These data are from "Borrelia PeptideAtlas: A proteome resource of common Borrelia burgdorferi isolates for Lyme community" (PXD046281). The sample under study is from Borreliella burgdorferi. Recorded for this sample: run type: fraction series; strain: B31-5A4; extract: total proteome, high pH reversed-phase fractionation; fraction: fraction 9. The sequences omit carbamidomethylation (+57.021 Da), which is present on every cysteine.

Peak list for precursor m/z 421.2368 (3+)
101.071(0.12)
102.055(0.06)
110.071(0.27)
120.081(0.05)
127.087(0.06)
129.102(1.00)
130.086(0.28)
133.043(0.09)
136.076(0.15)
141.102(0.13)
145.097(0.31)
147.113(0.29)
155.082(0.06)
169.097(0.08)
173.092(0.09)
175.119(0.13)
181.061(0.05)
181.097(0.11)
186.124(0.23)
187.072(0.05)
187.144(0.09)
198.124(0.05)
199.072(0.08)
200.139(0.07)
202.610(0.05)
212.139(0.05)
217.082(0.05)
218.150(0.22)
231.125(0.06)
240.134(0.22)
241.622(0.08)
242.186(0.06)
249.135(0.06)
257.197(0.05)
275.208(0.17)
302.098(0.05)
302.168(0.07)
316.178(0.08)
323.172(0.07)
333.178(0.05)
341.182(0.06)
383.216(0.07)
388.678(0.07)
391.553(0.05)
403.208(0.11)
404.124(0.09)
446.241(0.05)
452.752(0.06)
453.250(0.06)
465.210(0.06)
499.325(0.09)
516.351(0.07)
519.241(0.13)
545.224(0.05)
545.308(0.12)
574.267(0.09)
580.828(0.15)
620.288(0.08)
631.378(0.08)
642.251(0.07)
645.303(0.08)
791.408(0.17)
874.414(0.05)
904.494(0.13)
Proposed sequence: no confident match